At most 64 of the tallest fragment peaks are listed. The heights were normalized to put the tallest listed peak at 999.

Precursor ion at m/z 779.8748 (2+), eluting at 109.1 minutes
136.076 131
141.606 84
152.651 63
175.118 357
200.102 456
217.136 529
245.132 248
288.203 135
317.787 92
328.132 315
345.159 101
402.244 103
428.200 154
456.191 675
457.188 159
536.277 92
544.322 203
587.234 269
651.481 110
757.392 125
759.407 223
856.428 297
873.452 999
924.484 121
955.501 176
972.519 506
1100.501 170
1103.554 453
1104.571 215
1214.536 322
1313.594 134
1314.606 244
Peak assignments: 175.12 [y1] | 288.20 [y2] | 402.24 [y3] | 544.32 [y5] | 759.41 [y7] | 873.45 [y8] | 972.52 [y9] | 1103.55 [y10] | 328.13 [b3] | 456.19 [b4] | 587.23 [b5] | 856.43 [y8-NH3] | 955.50 [y9-NH3] | 200.10 [internal-AQ] | 345.16 [internal-MVN]
Match: C[+39.9949]IAQMVNSQAANIR
Estimated confidence: 70%

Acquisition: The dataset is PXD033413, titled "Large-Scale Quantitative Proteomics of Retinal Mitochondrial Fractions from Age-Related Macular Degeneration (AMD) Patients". The sample was taken from Homo sapiens. The sample: material: retinal pigment epithelium, organelle-enriched fraction; clinical group: no AMD (Minnesota Grading System stage 1). The protein sample was treated with trypsin for digestion. Instrument for these spectra: Orbitrap Fusion Lumos.